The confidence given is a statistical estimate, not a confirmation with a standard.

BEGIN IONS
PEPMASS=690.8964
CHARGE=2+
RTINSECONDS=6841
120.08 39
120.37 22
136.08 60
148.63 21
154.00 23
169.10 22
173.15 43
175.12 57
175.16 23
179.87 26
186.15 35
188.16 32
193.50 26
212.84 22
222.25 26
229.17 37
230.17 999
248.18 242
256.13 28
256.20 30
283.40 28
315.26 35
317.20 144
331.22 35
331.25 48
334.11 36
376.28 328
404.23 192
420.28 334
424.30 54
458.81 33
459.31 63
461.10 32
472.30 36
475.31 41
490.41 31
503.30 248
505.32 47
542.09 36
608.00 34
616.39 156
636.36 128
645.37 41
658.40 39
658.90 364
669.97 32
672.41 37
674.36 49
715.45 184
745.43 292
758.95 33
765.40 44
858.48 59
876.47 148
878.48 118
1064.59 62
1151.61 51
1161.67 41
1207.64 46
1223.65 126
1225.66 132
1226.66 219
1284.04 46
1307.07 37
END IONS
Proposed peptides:
#1 (+229.16)-SSVLEMEK(+229.16) (prob. 0.99)
Modified residues: a TMT 6/10/11-plex tag on the N-terminus and a TMT 6/10/11-plex tag on K8; Molecular formula: C54[13C]8H107N11[15N]2O19S; Calculated mass: 1379.7736 Da; Error: +3.4 ppm; Protein match: Protein phosphatase 1 regulatory subunit 12B (PPP1R12B, O60237); Position in protein: 929-936; Species: Homo sapiens; Observed mass: 1379.778 Da; Stretches of unproven order: none
Matched peaks: 230.17 tag ion, 317.20 b1, 376.28 y1, 404.23 b2, 475.31 a3, 503.30 b3, 505.32 y2, 616.39 b4, 636.36 y3, 745.43 b5, 765.40 y4, 876.47 b6, 878.48 y5, 1064.59 y7

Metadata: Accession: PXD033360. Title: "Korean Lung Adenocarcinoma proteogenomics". Biological source: Homo sapiens. Enzyme: trypsin. Instrument and fragmentation method: Q Exactive, HCD.